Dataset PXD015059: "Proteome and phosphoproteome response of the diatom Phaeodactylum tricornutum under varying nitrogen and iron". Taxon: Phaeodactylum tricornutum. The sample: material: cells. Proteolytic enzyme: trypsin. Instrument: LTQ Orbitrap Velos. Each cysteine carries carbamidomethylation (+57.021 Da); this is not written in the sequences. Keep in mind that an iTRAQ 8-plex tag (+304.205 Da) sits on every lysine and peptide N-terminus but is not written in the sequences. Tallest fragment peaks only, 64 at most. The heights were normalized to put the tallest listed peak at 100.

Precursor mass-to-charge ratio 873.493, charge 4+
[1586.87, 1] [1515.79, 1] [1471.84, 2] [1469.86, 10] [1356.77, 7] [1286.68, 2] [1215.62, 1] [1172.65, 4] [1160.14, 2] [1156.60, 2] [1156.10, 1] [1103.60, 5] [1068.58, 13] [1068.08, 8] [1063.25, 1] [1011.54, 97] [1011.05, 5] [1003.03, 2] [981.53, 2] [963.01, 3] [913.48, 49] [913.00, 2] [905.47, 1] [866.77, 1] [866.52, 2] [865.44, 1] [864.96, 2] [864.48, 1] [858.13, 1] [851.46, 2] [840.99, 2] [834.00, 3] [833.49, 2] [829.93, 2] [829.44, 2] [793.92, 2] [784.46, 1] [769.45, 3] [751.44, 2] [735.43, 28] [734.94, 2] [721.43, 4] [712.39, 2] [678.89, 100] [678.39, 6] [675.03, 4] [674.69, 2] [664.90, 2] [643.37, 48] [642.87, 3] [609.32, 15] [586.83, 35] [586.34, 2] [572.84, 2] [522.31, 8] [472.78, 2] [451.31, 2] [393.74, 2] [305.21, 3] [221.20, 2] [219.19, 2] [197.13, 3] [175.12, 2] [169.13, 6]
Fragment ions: y1+ +R at 175.12; y4+ +KVC at 866.52; y5+ +D at 981.53; y8+ +AAY at 1286.68; y10+ +TQ at 1515.79; y11++ +A at 793.92; y12++ +A at 829.44; y13++ +A at 864.96; y14++ +P at 913.48; y14+++ at 609.32; y15++ +V at 963.01; y16++ +P at 1011.54; y16+++ at 674.69; y17++ +I at 1068.08; y17+++ at 712.39; y18++ +A at 1103.60; y19++ +L at 1160.14; b4++ at 393.74; b6++ +SA at 472.78; b7++ +V at 522.31; b8+ +E at 1172.65; b8++ at 586.83; b9++ +L at 643.37; b10+ +A at 1356.77; b10++ at 678.89; b11+ +I at 1469.86; b11++ at 735.43; b13++ +PV at 833.49; y16-NH3++ at 1003.03; b4-NH3+ at 769.45; int. PV-CO at 169.13; int. PV at 197.13; intact tag at 305.21; y16+++ M+1 at 675.03; b13++ M+1 at 834.00; y17++ M+1 at 1068.58
Leading candidate: RLPDSAVELAIPVPAAATQAAYDKVCR
Match confidence: high
PTMs: only the fixed ones; Bonds covered: 17 of 26; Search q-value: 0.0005; Protein match: peptidylprolyl isomerase (PHATRDRAFT_bd1648, B7S404); Precursor neutral mass: 3489.943 Da; Order not shown by the fragments: R1-D4, S5-A6, T18-Q19, A20-Y22, K24-C26